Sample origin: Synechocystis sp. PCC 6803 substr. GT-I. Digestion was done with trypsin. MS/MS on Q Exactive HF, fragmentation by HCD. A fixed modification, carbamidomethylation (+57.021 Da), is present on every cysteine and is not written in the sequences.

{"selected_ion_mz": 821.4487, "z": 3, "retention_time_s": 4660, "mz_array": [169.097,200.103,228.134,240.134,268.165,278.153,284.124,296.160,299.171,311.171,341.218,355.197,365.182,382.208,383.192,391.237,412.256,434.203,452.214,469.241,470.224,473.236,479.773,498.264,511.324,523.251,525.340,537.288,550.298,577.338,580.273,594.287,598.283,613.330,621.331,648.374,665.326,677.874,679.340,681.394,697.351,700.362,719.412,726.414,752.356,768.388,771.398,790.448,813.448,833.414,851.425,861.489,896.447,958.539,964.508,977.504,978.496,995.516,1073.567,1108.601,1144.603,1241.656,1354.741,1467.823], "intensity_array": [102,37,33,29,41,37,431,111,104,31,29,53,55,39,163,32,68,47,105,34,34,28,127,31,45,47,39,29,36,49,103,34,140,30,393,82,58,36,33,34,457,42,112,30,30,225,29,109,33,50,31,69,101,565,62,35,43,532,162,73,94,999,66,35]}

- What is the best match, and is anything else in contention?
  [Gln->pyro-Glu]-QLASSQVAQVLIPADPAAAASVLMK, almost certain

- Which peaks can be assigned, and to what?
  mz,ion
278.153,y2 +MK
391.237,y3 +L
577.338,y5 +SV
648.374,y6 +A
719.412,y7 +A
790.448,y8 +A
861.489,y9 +A
958.539,y10 +P
479.773,y10 2+
1073.567,y11 +D
537.288,y11 2+
1144.603,y12 +A
1241.656,y13 +P
621.331,y13 2+
1354.741,y14 +I
677.874,y14 2+
1467.823,y15 +L
296.160,b3 +[Gln->pyro-Glu]-QLA
383.192,b4 +S
470.224,b5 +S
598.283,b6 +Q
697.351,b7 +V
768.388,b8 +A
896.447,b9 +Q
995.516,b10 +V
1108.601,b11 +L
365.182,b4-H2O
452.214,b5-H2O
580.273,b6-H2O
679.340,b7-H2O
977.504,b10-H2O
978.496,b10-NH3
268.165,a3
355.197,a4
169.097,int(PA)
200.103,int(AQ)
228.134,int(QV)
240.134,int(PAA)
284.124,int(PAD)
299.171,int(QVA)
311.171,int(PAAA)
341.218,int(QVL)
382.208,int(PAAAA)
412.256,int(AQVL)
469.241,int(PAAAAS)
523.251,int(PADPAA)

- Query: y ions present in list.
  y2, y3, y5, y6, y7, y8, y9, y10, y11, y12, y13, y14 and y15.